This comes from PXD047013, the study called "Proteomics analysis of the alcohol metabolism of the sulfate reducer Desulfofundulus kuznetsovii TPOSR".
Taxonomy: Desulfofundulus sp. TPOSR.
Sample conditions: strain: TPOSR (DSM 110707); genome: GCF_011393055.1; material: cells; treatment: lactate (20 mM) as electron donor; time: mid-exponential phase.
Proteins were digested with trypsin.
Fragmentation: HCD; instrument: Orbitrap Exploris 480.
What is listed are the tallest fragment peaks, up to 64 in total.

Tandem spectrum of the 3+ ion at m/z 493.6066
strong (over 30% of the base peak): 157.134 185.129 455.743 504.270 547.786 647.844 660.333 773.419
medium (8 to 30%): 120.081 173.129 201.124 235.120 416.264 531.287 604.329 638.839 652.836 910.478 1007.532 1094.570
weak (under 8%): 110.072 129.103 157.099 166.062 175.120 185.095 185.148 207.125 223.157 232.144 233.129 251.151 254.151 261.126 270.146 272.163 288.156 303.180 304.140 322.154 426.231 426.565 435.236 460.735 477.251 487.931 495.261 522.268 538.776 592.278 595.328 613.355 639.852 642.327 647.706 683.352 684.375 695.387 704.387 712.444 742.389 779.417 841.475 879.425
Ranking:
#1 ALSLSPHLEDLAGR (very strong)
Modifications: none
Theoretical neutral mass: 1477.7889 Da
Mass error: +6.1 ppm
Intensity explained: 87%
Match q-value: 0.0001
Source protein: Multimeric flavodoxin WrbA (SAMN02745219_00671, A0A1M6CGB7)
Position in protein: 102-115
Precursor neutral mass: 1477.798 Da
Stretches of unproven order: none
Fragment assignments:
  110.072 immonium H
  157.134 a2
  173.129 internal LS-CO
  175.120 y1
  185.129 b2
  201.124 internal LS
  207.125 internal PH-CO
  223.157 internal HL-CO
  232.144 y2
  235.120 internal PH
  251.151 internal HL
  254.151 b3-H2O
  270.146 internal SLS-H2O
  272.163 b3
  288.156 internal SLS
  303.180 y3
  322.154 y6-NH3++
  416.264 y4
  435.236 internal LSPH
  455.743 y8++
  477.251 internal PHLE
  487.931 p-NH3+++
  495.261 y9-H2O++
  504.270 y9++
  531.287 y5
  538.776 y10-H2O++
  547.786 y10++
  592.278 internal PHLED
  595.328 y11-H2O++
  604.329 y11++
  638.839 y12-H2O++
  642.327 y6-H2O
  647.844 y12++
  660.333 y6
  695.387 y13-H2O++
  704.387 y13++
  773.419 y7
  910.478 y8
  1007.532 y9
  1094.570 y10